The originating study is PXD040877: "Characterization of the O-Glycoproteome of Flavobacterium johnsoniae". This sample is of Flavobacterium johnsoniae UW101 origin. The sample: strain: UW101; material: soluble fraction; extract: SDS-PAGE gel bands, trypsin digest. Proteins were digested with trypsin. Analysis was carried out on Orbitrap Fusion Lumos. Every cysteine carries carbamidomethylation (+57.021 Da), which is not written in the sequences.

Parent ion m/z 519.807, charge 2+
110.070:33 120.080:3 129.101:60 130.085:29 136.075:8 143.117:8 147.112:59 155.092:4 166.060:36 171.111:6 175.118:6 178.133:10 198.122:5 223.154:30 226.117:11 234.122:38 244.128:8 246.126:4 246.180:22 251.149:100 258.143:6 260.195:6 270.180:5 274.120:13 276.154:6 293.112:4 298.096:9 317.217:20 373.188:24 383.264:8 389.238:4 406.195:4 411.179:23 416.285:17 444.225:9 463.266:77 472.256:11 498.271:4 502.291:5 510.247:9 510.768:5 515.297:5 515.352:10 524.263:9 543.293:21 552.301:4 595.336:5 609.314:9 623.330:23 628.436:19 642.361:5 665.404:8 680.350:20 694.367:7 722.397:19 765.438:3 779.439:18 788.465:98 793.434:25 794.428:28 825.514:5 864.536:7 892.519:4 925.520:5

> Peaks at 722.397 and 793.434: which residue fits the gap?
The residue matching the gap of 71.037 is alanine (A), residue mass 71.037.

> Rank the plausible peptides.
LHCLVVAVK - 99%

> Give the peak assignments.
b_2	251.15
y_7	788.47
y_8^2	463.27
y_1-H2O	129.10
y_1	147.11
imm. H	110.07
a_2	223.15
y_1-NH3	130.09
b_7	793.43
CLV internal	373.19
b_5	623.33
b_3	411.18
y_2	246.18
y_3	317.22
y_6	628.44
b_6	722.40
y_4	416.29
CL internal	274.12
CLVV internal	472.26
y_5	515.35
b_4	524.26
HC internal	298.10
HCLV internal	510.25
VA-CO internal	143.12
LVVA internal	383.26
VA internal	171.11
VVA internal	270.18
y_8	925.52
a_5	595.34
CL-CO internal	246.13
a_7	765.44

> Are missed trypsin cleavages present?
There are none.

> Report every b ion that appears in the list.
b2, b3, b4, b5, b6 and b7.